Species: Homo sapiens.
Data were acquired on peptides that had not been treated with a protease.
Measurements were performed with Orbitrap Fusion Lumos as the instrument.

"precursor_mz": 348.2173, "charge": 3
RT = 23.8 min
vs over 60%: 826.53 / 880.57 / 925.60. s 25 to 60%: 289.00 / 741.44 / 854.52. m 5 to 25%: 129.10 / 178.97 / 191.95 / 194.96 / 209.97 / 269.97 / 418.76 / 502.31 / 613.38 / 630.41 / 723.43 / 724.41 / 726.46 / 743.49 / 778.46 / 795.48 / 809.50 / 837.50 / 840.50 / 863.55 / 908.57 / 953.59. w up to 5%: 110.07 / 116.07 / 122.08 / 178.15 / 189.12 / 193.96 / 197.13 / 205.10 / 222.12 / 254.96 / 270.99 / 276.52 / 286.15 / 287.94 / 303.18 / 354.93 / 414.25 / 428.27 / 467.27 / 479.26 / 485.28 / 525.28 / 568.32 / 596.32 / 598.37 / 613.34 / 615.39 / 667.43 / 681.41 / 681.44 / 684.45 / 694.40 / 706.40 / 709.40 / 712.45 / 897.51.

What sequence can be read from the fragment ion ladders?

Given a precursor m/z of 348.2173 and a charge of 3+, the neutral mass equals 1041.630 Da.

b series read N-terminus first; origin at a proton (1.007):
b2 286.15: +285.14 = a gap that may be E + R, or V + W (this step gives no order)
b3 414.25: +128.10 = K
b4 485.28: +71.03 = A
b5 613.38: +128.10 = K
b6 741.44: +128.06 = Q
b7 854.52: +113.08 = L/I
b8 953.59: +99.07 = V
Last b -> MH+ - H2O (whole peptide): 71.04 = A

Result: (285.14 Da)KAKQLVA, incomplete where a mass is shown. L stands for leucine or isoleucine, which have the same mass.

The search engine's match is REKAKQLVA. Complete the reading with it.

285.14 Da is RE, whose residues add up to 285.144.
Calculated mass 1041.629 Da; observed 1041.630 Da.

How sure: 99%
Marked peaks: 189.12 -> y2; 286.15 -> b2; 414.25 -> b3; 418.76 -> b7-18^2; 467.27 -> b4-18; 485.28 -> b4; 613.38 -> b5; 723.43 -> b6-18; 724.41 -> b6-17; 741.44 -> b6; 826.53 -> a7; 837.50 -> b7-17; 854.52 -> b7; 925.60 -> a8; 953.59 -> b8